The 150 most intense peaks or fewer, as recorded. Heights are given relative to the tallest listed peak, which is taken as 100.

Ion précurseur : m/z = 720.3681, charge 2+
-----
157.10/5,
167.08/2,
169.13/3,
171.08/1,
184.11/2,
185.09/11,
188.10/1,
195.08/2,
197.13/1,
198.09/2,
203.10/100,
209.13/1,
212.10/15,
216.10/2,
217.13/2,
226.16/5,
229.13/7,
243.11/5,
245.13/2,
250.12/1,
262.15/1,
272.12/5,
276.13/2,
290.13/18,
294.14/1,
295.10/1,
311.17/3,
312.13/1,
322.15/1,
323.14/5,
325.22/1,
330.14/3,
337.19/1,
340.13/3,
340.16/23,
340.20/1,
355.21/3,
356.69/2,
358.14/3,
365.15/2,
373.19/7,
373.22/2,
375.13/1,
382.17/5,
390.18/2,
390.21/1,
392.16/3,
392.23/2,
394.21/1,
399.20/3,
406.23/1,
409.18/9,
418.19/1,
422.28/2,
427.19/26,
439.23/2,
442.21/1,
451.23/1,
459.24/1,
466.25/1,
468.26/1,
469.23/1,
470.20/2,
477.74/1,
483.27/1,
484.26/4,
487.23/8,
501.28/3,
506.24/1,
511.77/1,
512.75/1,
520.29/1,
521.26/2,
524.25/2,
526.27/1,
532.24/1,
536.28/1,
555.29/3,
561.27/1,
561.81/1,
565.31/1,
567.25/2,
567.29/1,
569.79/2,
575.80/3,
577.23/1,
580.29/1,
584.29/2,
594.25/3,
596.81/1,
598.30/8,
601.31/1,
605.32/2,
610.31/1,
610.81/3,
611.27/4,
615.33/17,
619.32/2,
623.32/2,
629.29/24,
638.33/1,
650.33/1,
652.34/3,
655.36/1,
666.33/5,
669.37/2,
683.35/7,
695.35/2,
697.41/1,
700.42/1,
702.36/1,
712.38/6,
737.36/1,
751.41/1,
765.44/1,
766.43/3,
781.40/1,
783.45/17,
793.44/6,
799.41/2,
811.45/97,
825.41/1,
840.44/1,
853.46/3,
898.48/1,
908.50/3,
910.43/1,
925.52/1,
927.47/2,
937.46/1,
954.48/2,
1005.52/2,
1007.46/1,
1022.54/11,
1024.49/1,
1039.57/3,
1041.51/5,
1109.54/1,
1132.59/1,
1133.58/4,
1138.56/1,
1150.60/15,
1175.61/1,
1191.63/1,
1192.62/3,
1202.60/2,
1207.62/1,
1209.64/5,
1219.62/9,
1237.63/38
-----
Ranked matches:
#1 KPFQNPVPNQSPS (secure)
Chemical formula: C64H98N18O20
Calculated monoisotopic mass: 1438.7205 Da
Intensity explained: 79%
Bond coverage: 10 of 12
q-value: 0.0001
Protein's organism: Mus musculus
Identified fragments:
ion	m/z
internal-PV-CO	169.13
internal-NP-CO	184.11
y2-H2O	185.09
internal-QS-CO	188.10
internal-PV	197.13
internal-QS-H2O	198.09
y2	203.10
b2-NH3	209.13
internal-NP	212.10
internal-QS	216.10
internal-PF-CO	217.13
b2	226.16
internal-QN	243.11
internal-PF	245.13
y3-H2O	272.12
internal-FQ	276.13
y3	290.13
internal-NPV	311.17
internal-NQS-H2O	312.13
internal-NQS	330.14
internal-QNP	340.16
b3-H2O	355.21
b6^2	356.69
internal-PFQ	373.19
b3	373.22
internal-FQN	390.18
b7^2	406.23
y4	418.19
internal-PNQS	427.19
internal-QNPV	439.23
b4-H2O	483.27
b4-NH3	484.26
internal-PFQN	487.23
b4	501.28
b9^2	511.77
internal-PNQSP	524.25
y5	532.24
internal-PVPNQ	536.28
b10-NH3^2	567.29
b10^2	575.80
internal-PFQNP	584.29
b5-NH3	598.30
b11-H2O^2	610.31
b11-NH3^2	610.81
y6-H2O	611.27
b5	615.33
b11^2	619.32
internal-PVPNQS	623.32
y6	629.29
internal-PFQNPV	683.35
b6-NH3	695.35
b6	712.38
a7	783.45
b7-H2O	793.44
b7	811.45
y8	825.41
b8	908.50
b9-NH3	1005.52
b9	1022.54
b10-H2O	1132.59
b10-NH3	1133.58
b10	1150.60
a11	1209.64
b11-H2O	1219.62
b11	1237.63

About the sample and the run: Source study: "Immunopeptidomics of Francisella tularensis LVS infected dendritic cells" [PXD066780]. No protease digestion was performed before the peptides were measured. Spectrometer: Q Exactive.